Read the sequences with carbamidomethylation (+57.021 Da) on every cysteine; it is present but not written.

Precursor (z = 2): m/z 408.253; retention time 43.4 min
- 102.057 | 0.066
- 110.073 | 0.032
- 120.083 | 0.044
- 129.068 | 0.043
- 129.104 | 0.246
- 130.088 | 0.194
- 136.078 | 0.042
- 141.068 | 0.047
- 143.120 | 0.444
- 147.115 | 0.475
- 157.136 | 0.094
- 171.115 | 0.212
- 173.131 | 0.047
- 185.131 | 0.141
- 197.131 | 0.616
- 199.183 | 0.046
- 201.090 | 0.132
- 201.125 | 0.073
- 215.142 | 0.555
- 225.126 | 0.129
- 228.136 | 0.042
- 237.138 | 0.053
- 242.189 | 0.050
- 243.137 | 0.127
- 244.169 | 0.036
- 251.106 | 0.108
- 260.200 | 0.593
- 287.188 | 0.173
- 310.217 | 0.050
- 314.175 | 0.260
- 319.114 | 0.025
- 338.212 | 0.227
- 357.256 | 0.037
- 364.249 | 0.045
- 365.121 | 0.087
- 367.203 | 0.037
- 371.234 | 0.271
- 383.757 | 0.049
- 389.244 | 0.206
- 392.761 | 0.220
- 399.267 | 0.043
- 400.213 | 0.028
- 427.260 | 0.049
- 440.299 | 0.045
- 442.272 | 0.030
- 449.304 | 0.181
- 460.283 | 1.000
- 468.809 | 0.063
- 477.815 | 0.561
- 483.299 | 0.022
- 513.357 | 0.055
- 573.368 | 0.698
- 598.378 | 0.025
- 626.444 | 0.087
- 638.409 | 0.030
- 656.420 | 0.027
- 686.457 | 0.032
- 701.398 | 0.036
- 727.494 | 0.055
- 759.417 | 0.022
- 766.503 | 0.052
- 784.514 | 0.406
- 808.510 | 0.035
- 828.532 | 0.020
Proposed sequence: ELLAEIK
Certainty: medium
Other contenders: EILAEIK, very low
These differ only by I and L, which have the same mass.
Precursor neutral mass: 814.491 Da
Interpreted peaks (first sequence):
102.057 a1
129.104 y1-H2O
130.088 y1-NH3
147.115 y1
157.136 int. LA-CO
185.131 int. LA
201.090 int. AE
215.142 a2
225.126 b2-H2O
242.189 y2-H2O
243.137 b2
260.200 y2
287.188 y5^2
314.175 int. LAE
338.212 b3-H2O
371.234 y3-H2O
389.244 y3
399.267 a4
427.260 b4
442.272 y4-H2O
460.283 y4
573.368 y5
686.457 y6

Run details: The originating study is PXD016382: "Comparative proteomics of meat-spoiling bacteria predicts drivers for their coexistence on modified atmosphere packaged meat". The sample: material: bacterial cells; medium: meat simulation medium; time: exponential growth phase. Proteins were subjected to digestion with trypsin. Acquired on Q Exactive HF-X with HCD.